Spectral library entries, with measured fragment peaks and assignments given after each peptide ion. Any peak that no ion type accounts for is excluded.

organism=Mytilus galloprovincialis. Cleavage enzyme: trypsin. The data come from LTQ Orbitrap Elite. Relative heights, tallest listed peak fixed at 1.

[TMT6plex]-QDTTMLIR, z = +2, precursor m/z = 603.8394
mz 104.053 abund 0.05 immonium M, mz 112.087 abund 0.05 immonium R-NH3, mz 158.093 abund 0.10 y1-NH3, mz 175.119 abund 0.47 y1, mz 230.170 abund 1.00 tag ion
mz 271.177 abund 0.07 y2-NH3, mz 330.234 abund 0.06 a1, mz 358.229 abund 0.05 b1, mz 473.254 abund 0.12 b2, mz 574.304 abund 0.07 b3
mz 647.354 abund 0.05 a4, mz 657.338 abund 0.09 b4-H2O, mz 675.350 abund 0.44 b4, mz 734.422 abund 0.29 y6, mz 778.393 abund 0.08 a5
mz 788.378 abund 0.04 b5-H2O, mz 806.390 abund 0.42 b5, mz 849.451 abund 0.08 y7, mz 891.474 abund 0.06 a6, mz 919.474 abund 0.34 b6
mz 1032.564 abund 0.04 b7
Probability correct: 0.99

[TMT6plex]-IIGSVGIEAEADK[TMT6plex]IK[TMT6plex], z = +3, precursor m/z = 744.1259
mz 230.170 abund 1.00 tag ion, mz 258.146 abund 0.05 internal IGS, mz 301.151 abund 0.05 internal GSVG, mz 315.259 abund 0.40 a1, mz 343.254 abund 0.43 b1
mz 376.275 abund 0.19 y1, mz 428.344 abund 0.05 a2, mz 456.339 abund 0.27 b2, mz 489.359 abund 0.14 y2, mz 513.361 abund 0.10 b3
mz 572.397 abund 0.05 a4, mz 600.392 abund 0.22 b4, mz 671.469 abund 0.09 a5, mz 699.463 abund 0.13 b5, mz 756.481 abund 0.42 b6
mz 846.616 abund 0.14 y3, mz 869.562 abund 0.09 b7, mz 961.641 abund 0.09 y4, mz 998.604 abund 0.10 b8, mz 1032.680 abund 0.08 y5
mz 1161.721 abund 0.08 y6, mz 1170.694 abund 0.05 a10, mz 1198.675 abund 0.09 b10, mz 1232.762 abund 0.10 y7, mz 1269.721 abund 0.07 b11
mz 1361.792 abund 0.24 y8, mz 1384.757 abund 0.19 b12, mz 1474.869 abund 0.07 y9, mz 1531.899 abund 0.24 y10
Probability correct: 0.99

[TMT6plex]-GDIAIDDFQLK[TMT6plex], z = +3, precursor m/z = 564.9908
mz 120.081 abund 0.62 immonium F, mz 230.170 abund 0.15 tag ion, mz 376.276 abund 0.58 y1, mz 402.218 abund 0.30 b2, mz 489.359 abund 0.48 y2
mz 515.303 abund 0.23 b3, mz 586.338 abund 1.00 b4, mz 814.449 abund 0.35 b6, mz 929.476 abund 0.95 b7
Probability correct: 0.99

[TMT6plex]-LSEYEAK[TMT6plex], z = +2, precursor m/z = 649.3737
mz 136.076 abund 0.05 immonium Y, mz 230.170 abund 1.00 tag ion, mz 315.260 abund 0.19 a1, mz 343.254 abund 0.18 b1, mz 376.276 abund 0.26 y1
mz 402.290 abund 0.03 a2, mz 430.286 abund 0.13 b2, mz 447.314 abund 0.14 y2, mz 531.335 abund 0.06 a3, mz 559.328 abund 0.27 b3
mz 576.356 abund 0.17 y3, mz 694.398 abund 0.10 a4, mz 722.394 abund 0.20 b4, mz 739.420 abund 0.23 y4, mz 823.441 abund 0.10 a5
mz 850.455 abund 0.04 y5-H2O, mz 851.437 abund 0.32 b5, mz 868.465 abund 0.14 y5, mz 922.465 abund 0.07 b6, mz 955.495 abund 0.40 y6
Probability correct: 0.98